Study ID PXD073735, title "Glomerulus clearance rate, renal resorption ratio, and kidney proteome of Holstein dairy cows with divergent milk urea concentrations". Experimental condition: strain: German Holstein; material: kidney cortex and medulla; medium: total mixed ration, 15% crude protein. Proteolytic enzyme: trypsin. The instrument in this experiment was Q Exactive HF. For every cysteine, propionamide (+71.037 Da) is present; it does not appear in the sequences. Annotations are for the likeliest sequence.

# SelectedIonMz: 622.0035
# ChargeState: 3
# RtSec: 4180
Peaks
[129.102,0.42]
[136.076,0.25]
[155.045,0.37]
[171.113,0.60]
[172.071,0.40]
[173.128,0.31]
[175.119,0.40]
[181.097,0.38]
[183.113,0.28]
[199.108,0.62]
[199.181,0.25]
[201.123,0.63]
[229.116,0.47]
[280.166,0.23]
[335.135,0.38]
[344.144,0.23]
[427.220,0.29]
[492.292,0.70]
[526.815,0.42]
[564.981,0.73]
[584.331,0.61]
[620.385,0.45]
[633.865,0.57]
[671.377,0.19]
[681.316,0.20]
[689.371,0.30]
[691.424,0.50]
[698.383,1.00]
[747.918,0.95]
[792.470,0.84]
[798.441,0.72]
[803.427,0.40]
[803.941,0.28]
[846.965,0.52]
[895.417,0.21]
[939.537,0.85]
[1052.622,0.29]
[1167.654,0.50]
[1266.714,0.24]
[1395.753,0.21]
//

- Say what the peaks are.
  175.119 = y1; 492.292 = y4; 620.385 = y5; 691.424 = y6; 792.470 = y7; 939.537 = y8; 1052.622 = y9; 526.815 = y9++; 1167.654 = y10; 584.331 = y10++; 1266.714 = y11; 633.865 = y11++; 1395.753 = y12; 698.383 = y12++; 747.918 = y13++; 798.441 = y14++; 846.965 = y15++; 564.981 = y15+++; 172.071 = b2; 155.045 = b2-NH3; 171.113 = int GL; 173.128 = int TV-CO; 181.097 = int PT-H2O; 183.113 = int TV-H2O; 199.108 = int PT; 201.123 = int TV; 229.116 = int VE; 344.144 = int EVD; 427.220 = int PTVE

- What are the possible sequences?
  GNPTVEVDLFTAKGLFR 99%